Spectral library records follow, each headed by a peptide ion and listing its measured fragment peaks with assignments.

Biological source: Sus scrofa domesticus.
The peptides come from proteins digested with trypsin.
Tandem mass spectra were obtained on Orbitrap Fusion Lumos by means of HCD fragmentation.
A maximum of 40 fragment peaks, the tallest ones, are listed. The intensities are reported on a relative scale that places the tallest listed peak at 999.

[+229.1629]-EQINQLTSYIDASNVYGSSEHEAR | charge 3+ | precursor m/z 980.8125
(110.071 | 132) <immonium H>
(136.076 | 515) <immonium Y>
(171.076 | 76)
(175.119 | 191) <y(1)>
(202.082 | 103) <int(SN)>
(223.107 | 163)
(230.170 | 400) <cleaved tag>
(243.109 | 101) <int(NQ)>
(246.156 | 266) <y(2)>
(249.098 | 103) <int(EH-H2O)>
(249.160 | 91)
(267.109 | 248) <int(EH)>
(329.239 | 108)
(331.218 | 97) <a(1)>
(357.703 | 156)
(359.213 | 295) <b(1)>
(400.276 | 172)
(421.732 | 315)
(459.277 | 143) <a(2)>
(471.313 | 165)
(478.274 | 74)
(487.272 | 999) <b(2)>
(495.231 | 77) <y(4)-NH3>
(512.257 | 240) <y(4)>
(572.361 | 217) <a(3)>
(600.355 | 585) <b(3)>
(683.393 | 150)
(684.396 | 274)
(714.398 | 656) <b(4)>
(731.425 | 192)
(740.414 | 101)
(783.463 | 217)
(814.461 | 211) <a(5)>
(842.456 | 945) <b(5)>
(872.384 | 261) <y(8)>
(882.532 | 127)
(955.540 | 230) <b(6)>
(1035.447 | 258) <y(9)>
(1056.587 | 114) <b(7)>
(1125.608 | 162) <b(8)-H2O>
Confidence in the match: almost certain